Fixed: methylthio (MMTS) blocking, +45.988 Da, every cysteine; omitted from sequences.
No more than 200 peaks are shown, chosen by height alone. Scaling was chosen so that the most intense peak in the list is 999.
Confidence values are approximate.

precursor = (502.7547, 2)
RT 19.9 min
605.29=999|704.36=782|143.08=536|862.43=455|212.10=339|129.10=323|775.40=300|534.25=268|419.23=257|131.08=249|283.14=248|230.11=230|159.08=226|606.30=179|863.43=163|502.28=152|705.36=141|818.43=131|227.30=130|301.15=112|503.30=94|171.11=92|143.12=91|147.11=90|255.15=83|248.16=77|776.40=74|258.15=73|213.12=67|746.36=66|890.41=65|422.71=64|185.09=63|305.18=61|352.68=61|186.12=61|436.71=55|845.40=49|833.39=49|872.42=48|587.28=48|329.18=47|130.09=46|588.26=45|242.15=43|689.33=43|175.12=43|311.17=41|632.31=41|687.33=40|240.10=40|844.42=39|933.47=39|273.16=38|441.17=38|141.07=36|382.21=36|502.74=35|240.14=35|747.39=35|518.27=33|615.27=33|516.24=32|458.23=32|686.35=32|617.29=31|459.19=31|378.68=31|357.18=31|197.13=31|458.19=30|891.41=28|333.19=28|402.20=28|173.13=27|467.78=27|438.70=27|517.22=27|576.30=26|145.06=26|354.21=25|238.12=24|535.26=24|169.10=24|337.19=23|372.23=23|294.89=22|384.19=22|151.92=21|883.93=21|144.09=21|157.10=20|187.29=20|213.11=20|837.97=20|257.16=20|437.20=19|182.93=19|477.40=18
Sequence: AASAVADNGTK - 99%
Modified residues: none | Chemical formula: C40H69N13O17 | Explained intensity: 77% | Bonds covered: 10 of 10 | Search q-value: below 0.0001 | Neutral mass: 1003.495 Da | Residues whose order the peaks leave open: none
Fragment matches:
- 129.10: y1-H2O+
- 130.09: y1-NH3+
- 131.08: internal AS-CO
- 141.07: internal AS-H2O
- 143.08: b2+
- 143.12: internal AV-CO
- 144.09: b2+ isotope
- 147.11: y1+
- 159.08: internal AS
- 171.11: internal AV
- 212.10: b3-H2O+
- 213.11: b3-H2O+ isotope
- 230.11: b3+
- 240.14: internal SAV-H2O
- 242.15: internal AVA
- 248.16: y2+
- 258.15: internal SAV
- 273.16: a4+
- 283.14: b4-H2O+
- 301.15: b4+
- 305.18: y3+
- 329.18: internal ASAV
- 352.68: y7++
- 357.18: internal AVAD
- 382.21: b5-H2O+
- 402.20: y4-NH3+
- 419.23: y4+
- 422.71: y9-H2O++
- 458.23: y10-H2O++
- 516.24: y5-H2O+
- 517.22: y5-NH3+
- 534.25: y5+
- 535.26: y5+ isotope
- 587.28: y6-H2O+
- 588.26: y6-NH3+
- 605.29: y6+
- 606.30: y6+ isotope
- 686.35: y7-H2O+
- 687.33: y7-NH3+
- 704.36: y7+
- 705.36: y7+ isotope
- 775.40: y8+
- 776.40: y8+ isotope
- 844.42: y9-H2O+
- 845.40: y9-NH3+
- 862.43: y9+
- 863.43: y9+ isotope
- 933.47: y10+

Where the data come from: Taxonomy: Arabidopsis thaliana. Experimental condition: strain: Col-0; material: seedlings, 7-day-old; extract: streptavidin pull-down of biotinylated proteins, on-bead trypsin digest. The proteins were cleaved with trypsin. Recorded with HCD fragmentation (instrument: Orbitrap Exploris 480).